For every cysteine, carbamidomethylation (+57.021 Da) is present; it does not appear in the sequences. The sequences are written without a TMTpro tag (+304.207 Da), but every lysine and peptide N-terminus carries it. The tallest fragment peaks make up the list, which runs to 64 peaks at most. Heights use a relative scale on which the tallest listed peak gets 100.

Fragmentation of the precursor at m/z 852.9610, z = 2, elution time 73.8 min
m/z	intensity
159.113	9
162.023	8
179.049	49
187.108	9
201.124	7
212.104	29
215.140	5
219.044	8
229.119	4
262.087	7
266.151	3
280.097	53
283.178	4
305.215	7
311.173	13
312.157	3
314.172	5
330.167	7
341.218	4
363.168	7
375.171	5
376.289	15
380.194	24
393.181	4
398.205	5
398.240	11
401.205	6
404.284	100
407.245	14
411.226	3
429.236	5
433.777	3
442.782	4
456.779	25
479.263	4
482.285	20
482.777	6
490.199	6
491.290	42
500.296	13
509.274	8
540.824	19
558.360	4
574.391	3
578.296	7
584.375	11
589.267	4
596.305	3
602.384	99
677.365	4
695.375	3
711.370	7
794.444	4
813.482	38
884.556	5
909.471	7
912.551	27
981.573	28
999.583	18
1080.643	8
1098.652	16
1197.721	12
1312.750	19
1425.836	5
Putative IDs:
* VPTPNVSVVDLTC | firm, 99%
Modifications: only the fixed ones
Molecular formula: C68[13C]7H126N16[15N]2O24S
Explained intensity: 72%
Measured neutral mass: 1703.907 Da
Peak labels:
m/z 404.284: b1
m/z 602.384: b3
m/z 280.097: y2
m/z 179.049: y1
m/z 813.482: b5
m/z 212.104: PN internal
m/z 981.573: b7-H2O
m/z 912.551: b6
m/z 1312.750: b10
m/z 999.583: b7
m/z 1098.652: b8
m/z 376.289: a1
m/z 311.173: PNV internal
m/z 1197.721: b9
m/z 584.375: b3-H2O
m/z 159.113: VS-CO internal
m/z 187.108: VS internal
m/z 509.274: PTPNV internal
m/z 1080.643: b8-H2O
m/z 201.124: DL-CO internal
m/z 330.167: DLT internal
m/z 262.087: y2-H2O
m/z 305.215: cleaved tag
m/z 490.199: y4-H2O
m/z 401.205: SVVD internal
m/z 1425.836: b11
m/z 398.205: PNVS internal
m/z 884.556: a6
m/z 429.236: VDLT internal
m/z 375.171: y3-H2O
m/z 215.140: LT internal
m/z 314.172: VVD internal
m/z 393.181: y3
m/z 229.119: DL internal
m/z 589.267: y5-H2O
m/z 312.157: DLT-H2O internal
m/z 574.391: a3
m/z 596.305: PTPNVS internal

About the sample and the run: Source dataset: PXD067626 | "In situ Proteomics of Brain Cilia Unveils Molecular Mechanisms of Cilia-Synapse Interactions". This sample is of Mus musculus origin. Recorded for this sample: extract: streptavidin-enriched biotinylated proteins; fraction: fraction 6. Digest: trypsin. Ions fragmented via HCD.